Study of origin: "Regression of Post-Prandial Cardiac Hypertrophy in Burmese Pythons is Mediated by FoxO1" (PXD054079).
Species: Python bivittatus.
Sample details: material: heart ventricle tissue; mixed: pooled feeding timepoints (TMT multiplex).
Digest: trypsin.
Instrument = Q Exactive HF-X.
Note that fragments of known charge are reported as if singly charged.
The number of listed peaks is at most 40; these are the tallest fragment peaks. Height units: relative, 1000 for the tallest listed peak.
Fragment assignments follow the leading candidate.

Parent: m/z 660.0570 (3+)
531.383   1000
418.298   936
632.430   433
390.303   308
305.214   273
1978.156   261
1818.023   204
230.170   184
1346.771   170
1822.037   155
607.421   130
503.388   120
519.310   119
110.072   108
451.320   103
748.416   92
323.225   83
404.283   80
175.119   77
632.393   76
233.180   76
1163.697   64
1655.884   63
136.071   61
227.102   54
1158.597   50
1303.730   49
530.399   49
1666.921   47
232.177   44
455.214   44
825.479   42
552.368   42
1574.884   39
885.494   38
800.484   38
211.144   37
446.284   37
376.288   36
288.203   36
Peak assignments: {"175.119": "y1 +R", "607.421": "y2 +K[+304.2071]", "1346.771": "y9", "1574.884": "y11 +DL", "404.283": "b1 +[+304.2071]-V", "519.310": "b2 +D", "632.393": "b3 +L", "800.484": "b5 +PA", "376.288": "a1", "1978.156": "prec", "305.214": "intact tag"}
Suggested sequence: [+304.2071]-VDLPALSQQDK[+304.2071]R - good, 90%
Precursor error: -0.6 ppm | Intensity explained: 22% | Bonds covered: 6 of 11 | Protein: Pyruvate kinase (PKLR, A0A9F3QSP1) | Precursor neutral mass: 1977.149 Da | Order not shown by the fragments: P4-A5, L6-D10